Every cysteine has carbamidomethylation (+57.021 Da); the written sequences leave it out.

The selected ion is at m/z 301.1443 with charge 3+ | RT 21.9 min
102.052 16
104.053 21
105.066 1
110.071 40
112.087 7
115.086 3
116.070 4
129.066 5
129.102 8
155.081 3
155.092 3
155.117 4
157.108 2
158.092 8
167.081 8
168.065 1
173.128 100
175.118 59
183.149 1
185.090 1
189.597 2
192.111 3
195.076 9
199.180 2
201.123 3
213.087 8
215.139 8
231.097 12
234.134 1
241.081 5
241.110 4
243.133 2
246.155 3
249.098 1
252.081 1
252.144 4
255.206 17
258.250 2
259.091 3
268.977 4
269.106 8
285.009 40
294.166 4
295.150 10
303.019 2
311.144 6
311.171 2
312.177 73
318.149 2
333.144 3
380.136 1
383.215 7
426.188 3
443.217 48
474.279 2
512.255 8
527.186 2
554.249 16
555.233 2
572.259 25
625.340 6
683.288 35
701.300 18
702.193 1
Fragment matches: 175.12 is y1, 312.18 is y2, 443.22 is y3, 572.26 is y4, 701.30 is y5, 201.12 is b2, 157.11 is y1-H2O, 158.09 is y1-NH3, 294.17 is y2-H2O, 295.15 is y2-NH3, 426.19 is y3-NH3, 554.25 is y4-H2O, 555.23 is y4-NH3, 683.29 is y5-H2O, 173.13 is a2, 215.14 is int. IE-CO, 231.10 is int. EE-CO, 241.08 is int. EE-H2O, 241.11 is int. MH-CO, 243.13 is int. IE, 259.09 is int. EE, 269.11 is int. MH, 527.19 is int. EEMH, 104.05 is M immonium, 110.07 is H immonium, 112.09 is R-NH3 immonium
What it could be:
- SIEEMHR | near certain
Bond coverage: 5 of 6 | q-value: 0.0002 | Protein: GumN family protein (HMPREF9195_02336, A0AA87TDW6) | Protein positions: 224-230 | Measured neutral mass: 900.411 Da | Order not shown by the fragments: S1-I2

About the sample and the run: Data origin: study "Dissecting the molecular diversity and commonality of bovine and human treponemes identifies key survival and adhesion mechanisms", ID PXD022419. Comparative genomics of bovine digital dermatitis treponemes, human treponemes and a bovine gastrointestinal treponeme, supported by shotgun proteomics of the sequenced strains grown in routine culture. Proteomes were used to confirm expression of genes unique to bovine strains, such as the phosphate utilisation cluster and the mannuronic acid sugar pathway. Experimental condition: material: cell pellet. Cleavage enzyme: trypsin. Instrument: Q Exactive.